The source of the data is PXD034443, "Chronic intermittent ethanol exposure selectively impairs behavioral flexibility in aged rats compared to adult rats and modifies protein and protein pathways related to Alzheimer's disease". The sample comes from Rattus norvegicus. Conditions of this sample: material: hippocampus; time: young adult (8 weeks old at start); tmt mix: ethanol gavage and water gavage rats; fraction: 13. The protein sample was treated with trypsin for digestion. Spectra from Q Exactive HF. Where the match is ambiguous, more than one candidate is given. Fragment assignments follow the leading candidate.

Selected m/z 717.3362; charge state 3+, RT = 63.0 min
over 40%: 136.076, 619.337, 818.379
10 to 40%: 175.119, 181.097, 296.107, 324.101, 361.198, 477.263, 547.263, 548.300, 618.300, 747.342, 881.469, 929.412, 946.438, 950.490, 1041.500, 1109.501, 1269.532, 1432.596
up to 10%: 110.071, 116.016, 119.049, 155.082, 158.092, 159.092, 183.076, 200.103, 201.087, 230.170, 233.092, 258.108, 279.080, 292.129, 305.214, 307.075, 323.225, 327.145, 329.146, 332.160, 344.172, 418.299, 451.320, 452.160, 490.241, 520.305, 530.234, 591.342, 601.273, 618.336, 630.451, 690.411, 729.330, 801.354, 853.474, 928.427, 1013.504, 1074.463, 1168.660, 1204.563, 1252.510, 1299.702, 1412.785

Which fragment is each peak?
136.076 -> imm. Y | 158.092 -> y1-17 | 159.092 -> imm. W | 175.119 -> y1 | 183.076 -> internal AE-18 | 200.103 -> internal QA | 201.087 -> internal AE | 258.108 -> internal DAA | 292.129 -> internal YQ | 296.107 -> internal YC[Carbamidomethyl]-28 | 305.214 -> intact tag | 324.101 -> internal YC[Carbamidomethyl] | 329.146 -> internal QAE | 344.172 -> y2-17 | 361.198 -> y2 | 452.160 -> internal C[Carbamidomethyl]YQ | 477.263 -> b2 | 490.241 -> y3 | 520.305 -> a3 | 530.234 -> y4-17 | 547.263 -> y4 | 548.300 -> b3 | 591.342 -> a4 | 601.273 -> y5-17 | 618.300 -> y5 | 619.337 -> b4 | 729.330 -> y6-18 | 747.342 -> y6 | 801.354 -> y7-17 | 818.379 -> y7 | 853.474 -> a6 | 881.469 -> b6 | 928.427 -> y8-18 | 929.412 -> y8-17 | 946.438 -> y8 | 1013.504 -> a7 | 1041.500 -> b7 | 1109.501 -> y9 | 1204.563 -> b8 | 1252.510 -> y10-17 | 1269.532 -> y10 | 1432.596 -> y11

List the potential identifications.
[TMTpro]-GDAAVYC[Carbamidomethyl]YQAEAGEWR (confidence 99%)

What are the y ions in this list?
y1, y2, y3, y4, y5, y6, y7, y8, y9, y10 and y11.

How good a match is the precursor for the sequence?
Computed m/z 717.3359, giving +0.4 ppm error.

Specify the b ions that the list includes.
b2, b3, b4, b6, b7 and b8.

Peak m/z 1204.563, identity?
The signal at m/z 1204.563 is annotated b8: the first 8 residues (GDAAVYCY), charge 1+.